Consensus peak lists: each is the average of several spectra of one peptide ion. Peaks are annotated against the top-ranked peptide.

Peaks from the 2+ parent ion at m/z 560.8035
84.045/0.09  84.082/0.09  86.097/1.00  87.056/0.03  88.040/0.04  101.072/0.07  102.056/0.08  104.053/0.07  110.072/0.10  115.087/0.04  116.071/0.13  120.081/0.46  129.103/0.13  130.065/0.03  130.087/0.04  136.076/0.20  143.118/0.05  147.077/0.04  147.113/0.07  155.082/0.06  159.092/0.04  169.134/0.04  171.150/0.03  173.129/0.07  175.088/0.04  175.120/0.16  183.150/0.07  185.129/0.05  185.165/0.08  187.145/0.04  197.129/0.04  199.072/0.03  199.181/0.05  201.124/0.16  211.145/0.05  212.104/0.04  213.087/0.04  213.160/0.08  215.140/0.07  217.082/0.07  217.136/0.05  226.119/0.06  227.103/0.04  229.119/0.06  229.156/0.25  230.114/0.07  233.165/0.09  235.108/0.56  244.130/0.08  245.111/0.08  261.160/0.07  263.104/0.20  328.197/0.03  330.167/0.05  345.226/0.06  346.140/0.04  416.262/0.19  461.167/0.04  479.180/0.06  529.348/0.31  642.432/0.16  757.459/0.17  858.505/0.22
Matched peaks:
y1	175.120
y3	345.226
y4	416.262
y5	529.348
y6	642.432
y7	757.459
y8	858.505
b2	263.104
b4	479.180
y3-NH3	328.197
b3-H2O	346.140
b4-H2O	461.167
a1	88.040
a2	235.108
internal IA	185.129
internal TD-H2O	199.072
internal DI-CO	201.124
internal TD	217.082
internal DI	229.119
internal TDI	330.167
immonium L/I	86.097
immonium F	120.081
Assignment: DFTDIIAAVR 99%
Mods: none | Elemental formula: C50H81N13O16 | Matched intensity: 59% | Cleavages seen: 7 of 9 | Source protein: GTP 3',8-cyclase (moaA, P30745) | Location: 79-88 | Residues the ladder does not order: D1-F2, A8-V9

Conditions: Organism(s): Escherichia coli. Fragmentation was carried out by HCD.